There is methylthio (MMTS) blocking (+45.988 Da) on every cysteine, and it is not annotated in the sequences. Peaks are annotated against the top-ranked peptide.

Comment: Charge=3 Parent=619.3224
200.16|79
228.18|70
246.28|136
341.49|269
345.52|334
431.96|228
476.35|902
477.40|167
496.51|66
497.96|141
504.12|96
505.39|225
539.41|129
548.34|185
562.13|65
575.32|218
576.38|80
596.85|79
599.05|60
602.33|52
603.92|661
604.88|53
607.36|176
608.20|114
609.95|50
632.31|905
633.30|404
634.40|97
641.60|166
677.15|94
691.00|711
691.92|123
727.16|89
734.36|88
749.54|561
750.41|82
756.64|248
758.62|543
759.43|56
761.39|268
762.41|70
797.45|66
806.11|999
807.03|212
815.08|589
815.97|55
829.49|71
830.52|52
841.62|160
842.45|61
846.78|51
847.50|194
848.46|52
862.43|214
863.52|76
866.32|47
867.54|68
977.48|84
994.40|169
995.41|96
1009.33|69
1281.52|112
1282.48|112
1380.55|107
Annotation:
246.28: y2
476.35: y4
575.32: y5
632.31: y6
761.39: y7
862.43: y8
431.96: y8^2
505.39: y9^2
562.13: y10^2
677.15: y12^2
758.62: y13^2
815.08: y14^2
504.12: b4
734.36: b6
847.50: b7
994.40: b8
497.96: b8^2
548.34: b9^2
1281.52: b11
641.60: b11^2
691.00: b12^2
756.64: b13^2
806.11: b14^2
841.62: b15^2
749.54: y13-18^2
829.49: b7-18
977.48: b8-17
539.41: b9-18^2
603.92: b10-18^2
200.16: a2
477.40: y4 isotope
576.38: y5 isotope
762.41: y7 isotope
848.46: b7 isotope
863.52: y8 isotope
995.41: b8 isotope
1282.48: b11 isotope
What it could be:
* NLIYETLFTEGVMVAR (99%)
Theoretical neutral mass: 1854.9550 Da
Error: -5.2 ppm
Bond coverage: 13 of 15
From protein: Plectin/eS10 N-terminal domain-containing protein (BEMITA_LOCUS1296, A0A9N9ZXQ0)
Protein positions: 27-42
Observed mass: 1854.945 Da
Stretches of unproven order: N1-L2, E5-T6

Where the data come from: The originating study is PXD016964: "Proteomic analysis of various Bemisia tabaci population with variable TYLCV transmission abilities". Sample organism: Bemisia tabaci. The sample: material: whole adult insects; medium: cotton seedlings. The sample was digested using trypsin. What were the spectra measured on? LTQ Orbitrap Velos. Fragment m/z values are accurate only to about 0.5.